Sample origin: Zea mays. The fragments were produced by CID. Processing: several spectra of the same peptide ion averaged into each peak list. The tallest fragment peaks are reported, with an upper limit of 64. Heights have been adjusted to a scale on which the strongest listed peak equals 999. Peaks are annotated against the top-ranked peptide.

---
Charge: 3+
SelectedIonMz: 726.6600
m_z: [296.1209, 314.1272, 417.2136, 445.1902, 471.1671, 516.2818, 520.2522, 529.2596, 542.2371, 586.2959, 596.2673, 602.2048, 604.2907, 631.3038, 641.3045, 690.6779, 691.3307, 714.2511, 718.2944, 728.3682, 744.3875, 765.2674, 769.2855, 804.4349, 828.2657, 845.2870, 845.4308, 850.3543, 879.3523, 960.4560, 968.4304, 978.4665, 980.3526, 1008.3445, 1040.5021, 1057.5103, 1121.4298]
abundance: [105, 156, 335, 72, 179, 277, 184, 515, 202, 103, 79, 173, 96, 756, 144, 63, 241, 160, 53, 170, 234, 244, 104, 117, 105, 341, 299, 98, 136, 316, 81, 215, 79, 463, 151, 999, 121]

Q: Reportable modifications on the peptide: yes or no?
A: Negative.

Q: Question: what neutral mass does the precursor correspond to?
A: The expression (m/z − 1.00728) × 3 evaluates to 2176.958 Da.

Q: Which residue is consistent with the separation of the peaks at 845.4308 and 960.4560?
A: They sit 115.0252 apart, and that matches aspartate (D) (residue mass 115.0269).

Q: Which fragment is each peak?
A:
y11: 1057.5103
y7: 631.3038
y11++: 529.2596
b8: 1008.3445
b7: 845.2870
y5: 417.2136
y10: 960.4560
y9: 845.4308
y6: 516.2818
PEEDMY internal: 765.2674
y8: 744.3875
PDTID internal: 542.2371
y11-H2O++: 520.2522
PEED internal: 471.1671
PEEDM internal: 602.2048
b6: 714.2511
PDT internal: 314.1272
PDTIDV internal: 641.3045
b9: 1121.4298
b7-NH3: 828.2657
PDT-H2O internal: 296.1209
a8: 980.3526
DTID internal: 445.1902

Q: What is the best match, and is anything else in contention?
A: NEPEEDMYLPDTIDVGGAGR
Match probability: 99%
Other candidates: none

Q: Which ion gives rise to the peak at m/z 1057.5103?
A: For m/z 1057.5103, the assignment is y11: the last 11 residues (PDTIDVGGAGR), charge 1+.